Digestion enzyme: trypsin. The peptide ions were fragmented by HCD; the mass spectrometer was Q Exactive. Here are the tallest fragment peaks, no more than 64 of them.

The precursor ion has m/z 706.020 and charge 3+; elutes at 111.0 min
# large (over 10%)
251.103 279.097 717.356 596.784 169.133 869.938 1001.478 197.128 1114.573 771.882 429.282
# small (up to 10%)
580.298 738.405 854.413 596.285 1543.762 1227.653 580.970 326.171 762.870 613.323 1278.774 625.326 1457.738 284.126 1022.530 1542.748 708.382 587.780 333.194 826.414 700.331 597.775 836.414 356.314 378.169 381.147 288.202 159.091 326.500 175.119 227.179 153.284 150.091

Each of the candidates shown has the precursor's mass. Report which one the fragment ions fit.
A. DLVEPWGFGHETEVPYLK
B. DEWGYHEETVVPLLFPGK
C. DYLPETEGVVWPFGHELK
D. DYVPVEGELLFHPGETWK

Candidate D. Matched b and y ions by option: 1 for A, 0 for B, 1 for C and 11 for D.

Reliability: 99%
Assignments: y2 at 333.194, y6 at 717.356, y7 at 854.413, y8 at 1001.478, y9 at 1114.573, y10 at 1227.653, y13 at 1542.748, y13^2 at 771.882, y15^2 at 869.938, y15^3 at 580.298, y16^3 at 613.323, b2 at 279.097, b3 at 378.169, y7-18 at 836.414, y13-18^2 at 762.870, a2 at 251.103, precursor-17^3 at 700.331, internal-VP-28 at 169.133, internal-VP at 197.128, internal-PGE at 284.126, internal-PVE at 326.171, immonium W at 159.091, y13 isotope at 1543.762